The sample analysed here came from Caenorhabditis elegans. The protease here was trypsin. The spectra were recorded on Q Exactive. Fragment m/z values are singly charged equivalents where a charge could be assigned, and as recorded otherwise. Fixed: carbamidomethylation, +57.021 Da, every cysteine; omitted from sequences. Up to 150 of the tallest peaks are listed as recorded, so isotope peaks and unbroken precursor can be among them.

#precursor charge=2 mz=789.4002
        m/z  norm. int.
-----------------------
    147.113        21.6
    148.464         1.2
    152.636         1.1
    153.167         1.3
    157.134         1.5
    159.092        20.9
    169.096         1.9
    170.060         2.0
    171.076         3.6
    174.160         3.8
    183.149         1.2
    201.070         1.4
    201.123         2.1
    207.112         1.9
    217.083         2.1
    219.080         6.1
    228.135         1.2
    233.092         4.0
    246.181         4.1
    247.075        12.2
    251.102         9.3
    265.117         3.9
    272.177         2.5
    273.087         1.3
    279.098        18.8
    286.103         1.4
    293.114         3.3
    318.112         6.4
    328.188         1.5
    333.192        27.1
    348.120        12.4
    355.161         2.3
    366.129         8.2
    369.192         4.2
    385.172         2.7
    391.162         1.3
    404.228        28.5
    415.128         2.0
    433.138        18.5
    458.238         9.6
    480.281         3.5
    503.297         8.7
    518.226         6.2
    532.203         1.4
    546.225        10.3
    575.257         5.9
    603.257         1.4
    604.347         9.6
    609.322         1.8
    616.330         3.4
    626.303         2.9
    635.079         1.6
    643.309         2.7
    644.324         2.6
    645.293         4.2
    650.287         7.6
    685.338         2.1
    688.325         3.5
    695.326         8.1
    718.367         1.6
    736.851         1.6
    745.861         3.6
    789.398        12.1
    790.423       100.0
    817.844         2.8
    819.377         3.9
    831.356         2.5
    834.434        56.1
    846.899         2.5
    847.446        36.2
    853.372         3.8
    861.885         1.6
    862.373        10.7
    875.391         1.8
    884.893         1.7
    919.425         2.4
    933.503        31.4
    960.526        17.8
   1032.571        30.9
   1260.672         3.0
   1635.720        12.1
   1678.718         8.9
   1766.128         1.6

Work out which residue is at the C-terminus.
Lysine [K].

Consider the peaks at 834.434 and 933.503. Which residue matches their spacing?
Taking the difference yields 99.069, in agreement with valine (V), residue mass 99.068.

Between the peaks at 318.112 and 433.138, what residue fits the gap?
The spacing of 115.026 matches aspartate (D), whose residue mass is 115.027.

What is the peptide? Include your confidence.
N[+0.9840]MADIVVPQEYGIK
Estimated confidence: 0.99
Could also be: -

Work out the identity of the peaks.
y1 = 147.113 | y4 = 480.281 | y5 = 609.322 | y7 = 834.434 | y8 = 933.503 | y9 = 1032.571 | y11 = 1260.672 | b2 = 247.075 | b3 = 318.112 | b4 = 433.138 | b5 = 546.225 | b6 = 645.293 | b4-H2O = 415.128 | a2 = 219.080 | a5 = 518.226 | prec++ = 789.398 | internal DIV = 328.188 | internal PQE = 355.161 | internal PQEYGI = 688.325

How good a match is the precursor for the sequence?
m/z calculated: 789.3976. Resulting error: +3.3 ppm.